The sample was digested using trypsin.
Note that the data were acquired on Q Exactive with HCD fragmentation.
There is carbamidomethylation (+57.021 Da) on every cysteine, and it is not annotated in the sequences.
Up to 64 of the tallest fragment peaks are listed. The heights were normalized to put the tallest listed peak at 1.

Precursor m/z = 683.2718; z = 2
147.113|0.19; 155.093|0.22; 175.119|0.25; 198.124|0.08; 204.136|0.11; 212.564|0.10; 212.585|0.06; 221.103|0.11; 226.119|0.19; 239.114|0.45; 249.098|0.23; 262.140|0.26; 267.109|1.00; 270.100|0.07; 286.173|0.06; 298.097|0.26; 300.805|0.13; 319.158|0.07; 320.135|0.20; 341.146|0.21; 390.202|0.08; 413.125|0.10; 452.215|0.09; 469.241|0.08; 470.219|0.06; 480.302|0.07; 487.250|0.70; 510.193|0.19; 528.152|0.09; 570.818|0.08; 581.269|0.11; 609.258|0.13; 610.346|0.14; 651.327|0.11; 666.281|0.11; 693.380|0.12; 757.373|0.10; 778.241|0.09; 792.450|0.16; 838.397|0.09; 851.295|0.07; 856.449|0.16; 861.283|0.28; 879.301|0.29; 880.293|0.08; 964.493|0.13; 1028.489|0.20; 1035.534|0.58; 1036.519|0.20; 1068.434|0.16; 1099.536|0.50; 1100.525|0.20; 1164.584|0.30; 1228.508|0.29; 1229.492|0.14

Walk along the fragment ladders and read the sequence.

The uncharged mass of the precursor at m/z 683.2718 (2+) is 1364.529 Da.

In the y series, reading runs from the C-terminus and begins at water plus a proton (19.018):
y1 147.113: +128.095 = K
y2 262.140: +115.027 = D
y3 390.202: +128.062 = Q
y4 487.250: +97.048 = P
y(n) 838.397: +351.147 = a gap of unknown composition
y(n) 1068.434: +230.037 = a mass that would fit D + D
Final y -> MH+: 297.10 = a gap that could be C(+57.02) + H

With a proton (1.007) as the starting point, the b ladder from the N-terminus reads:
b2 298.097: +297.090 = a gap that could be C(+57.02) + H
b3 413.125: +115.028 = D
b4 528.152: +115.027 = D
b6 778.241: +250.089 = a gap that could be S + Y
b7 879.301: +101.060 = T

Sequence with mass gaps: <gap 297.090>DD<gap 250.089>TPQDK.

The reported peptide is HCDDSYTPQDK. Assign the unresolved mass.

297.090 Da is HC(cam), whose residues add up to 297.090.
250.089 Da is SY, whose residues add up to 250.095.
Its calculated mass is 1364.530 Da, and the precursor gives 1364.529.

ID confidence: 99%
Interpreted peaks:
ion	m/z
y4	487.250
b7	879.301
b7-H2O	861.283
y2	262.140
b2	298.097
internal PQD	341.146
y1	147.113
y9	1068.434
b3	413.125
b4	528.152
y7	838.397
b6	778.241
y3	390.202
y4-H2O	469.241
a2	270.100
a7	851.295
y4-NH3	470.219
Apparently also in the isolation window: HEAGDVM(ox)GGHAIR (2+), giving y1 175.119, b2 267.109, b5 510.193, y6 610.346, y8 856.449, y10 1028.489, y11 1099.536